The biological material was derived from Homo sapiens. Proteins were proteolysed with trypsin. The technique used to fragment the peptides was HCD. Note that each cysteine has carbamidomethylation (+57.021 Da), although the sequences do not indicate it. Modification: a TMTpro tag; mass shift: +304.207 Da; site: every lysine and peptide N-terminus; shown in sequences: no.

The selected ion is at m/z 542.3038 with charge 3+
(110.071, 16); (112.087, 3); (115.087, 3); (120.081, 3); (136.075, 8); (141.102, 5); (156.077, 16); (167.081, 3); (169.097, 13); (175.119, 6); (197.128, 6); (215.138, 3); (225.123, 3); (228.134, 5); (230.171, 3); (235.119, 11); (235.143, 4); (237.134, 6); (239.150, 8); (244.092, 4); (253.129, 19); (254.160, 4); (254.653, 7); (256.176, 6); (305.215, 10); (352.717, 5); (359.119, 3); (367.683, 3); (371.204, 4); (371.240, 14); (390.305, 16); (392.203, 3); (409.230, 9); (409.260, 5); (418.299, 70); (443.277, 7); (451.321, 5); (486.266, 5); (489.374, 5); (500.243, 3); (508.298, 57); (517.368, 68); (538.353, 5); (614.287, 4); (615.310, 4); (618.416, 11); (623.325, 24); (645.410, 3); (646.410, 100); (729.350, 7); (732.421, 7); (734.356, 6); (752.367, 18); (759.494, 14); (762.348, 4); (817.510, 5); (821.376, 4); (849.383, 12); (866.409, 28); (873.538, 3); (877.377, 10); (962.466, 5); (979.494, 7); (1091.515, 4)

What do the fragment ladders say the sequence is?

Taking the precursor at m/z 542.3038 with its charge of 3+, we get a neutral mass of 1623.890 Da.

Reading from the C-terminal end, the y series starts at water plus a proton (19.018):
y1 156.077: +137.059 = H
y2 253.129: +97.052 = P
y3 409.230: +156.101 = R
y4 508.298: +99.068 = V
y5 623.325: +115.027 = D
y6 752.367: +129.042 = E
y7 866.409: +114.042 = N
y8 979.494: +113.085 = L/I
Last y ion to whole peptide (MH+): 645.40 = residues left unassigned

b series, N-terminal end first, starting from the mass of a proton (1.007):
b1 418.299: +417.292 = L/I with the terminal +304.21
b2 517.368: +99.069 = V
b3 646.410: +129.042 = E
b4 759.494: +113.084 = L/I
b5 873.538: +114.044 = N

Calculated mass 1623.891 Da; matched peptide LVELNEDVRPH. Caveat: nothing in these steps tells L from I.

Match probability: 99%
What each peak is:
- 156.077: y1
- 253.129: y2
- 409.230: y3
- 508.298: y4
- 254.653: y4++
- 623.325: y5
- 752.367: y6
- 866.409: y7
- 979.494: y8
- 418.299: b1
- 517.368: b2
- 646.410: b3
- 759.494: b4
- 873.538: b5
- 235.119: y2-H2O
- 392.203: y3-NH3
- 734.356: y6-H2O
- 367.683: y6-H2O++
- 849.383: y7-NH3
- 962.466: y8-NH3
- 1091.515: y9-NH3
- 390.305: a1
- 489.374: a2
- 618.416: a3
- 228.134: LN internal
- 244.092: NE internal
- 254.160: RP internal
- 256.176: VR internal
- 359.119: NED internal
- 371.204: DVR internal
- 500.243: EDVR internal
- 110.071: immonium H
- 112.087: immonium R-NH3
- 305.215: cleaved tag